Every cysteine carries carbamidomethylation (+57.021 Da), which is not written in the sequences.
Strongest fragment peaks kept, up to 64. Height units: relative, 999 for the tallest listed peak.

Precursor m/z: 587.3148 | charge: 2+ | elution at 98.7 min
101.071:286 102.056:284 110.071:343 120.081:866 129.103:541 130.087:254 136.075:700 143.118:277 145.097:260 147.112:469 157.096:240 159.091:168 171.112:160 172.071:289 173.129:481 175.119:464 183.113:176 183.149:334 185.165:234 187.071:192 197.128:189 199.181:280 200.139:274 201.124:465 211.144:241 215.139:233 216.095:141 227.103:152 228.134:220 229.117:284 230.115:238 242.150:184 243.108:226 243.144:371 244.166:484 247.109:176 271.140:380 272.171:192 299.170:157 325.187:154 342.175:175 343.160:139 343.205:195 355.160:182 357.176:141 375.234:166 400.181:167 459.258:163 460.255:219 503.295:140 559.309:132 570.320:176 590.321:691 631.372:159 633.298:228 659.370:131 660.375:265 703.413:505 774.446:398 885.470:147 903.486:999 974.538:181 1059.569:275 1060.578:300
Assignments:
mz,ion
175.119,y_1
375.234,y_3
503.295,y_4
590.321,y_5
703.413,y_6
774.446,y_7
903.486,y_8
1059.569,y_10
172.071,b_2
271.140,b_3
400.181,b_4
343.205,y_6-H2O^2
885.470,y_8-H2O
243.144,a_3
357.176,int GVEA
101.071,imm. Q
102.056,imm. E
1060.578,y_10 M+1
Peptide: [+43.0058]-AGVEAISQSLR
Match confidence: 85%
Alternatives: other (confidence 15%)
Modifications: carbamylation on the N-terminus
Elemental formula: C48H84N16O18
Calculated mass: 1172.6150 Da
Explained intensity: 34%
Cleavages seen: 9 of 10
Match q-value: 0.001
Observed mass: 1172.615 Da
Stretches of unproven order: S9-L10

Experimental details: The peptides result from digestion with trypsin. Fragmentation technique: HCD.